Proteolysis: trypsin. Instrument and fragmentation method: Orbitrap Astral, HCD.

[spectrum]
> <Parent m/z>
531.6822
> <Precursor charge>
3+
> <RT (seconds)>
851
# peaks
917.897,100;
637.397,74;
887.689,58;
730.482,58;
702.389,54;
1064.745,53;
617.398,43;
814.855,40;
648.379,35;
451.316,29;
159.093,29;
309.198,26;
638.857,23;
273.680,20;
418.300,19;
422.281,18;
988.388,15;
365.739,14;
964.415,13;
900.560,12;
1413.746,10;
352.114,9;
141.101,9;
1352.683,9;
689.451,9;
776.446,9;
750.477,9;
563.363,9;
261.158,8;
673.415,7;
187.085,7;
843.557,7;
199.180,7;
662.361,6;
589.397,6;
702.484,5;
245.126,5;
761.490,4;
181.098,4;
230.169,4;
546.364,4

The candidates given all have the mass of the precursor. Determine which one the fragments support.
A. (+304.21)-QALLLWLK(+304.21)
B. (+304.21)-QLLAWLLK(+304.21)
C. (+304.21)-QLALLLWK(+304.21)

(C)

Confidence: 95%
Identified fragments: Imm-W 159.093, y(1) 451.316, b(2) 546.364, a(3) 589.397, b(3) 617.398, y(2) 637.397, a(4) 702.484, b(4) 730.482, y(3) 750.477, b(5) 843.557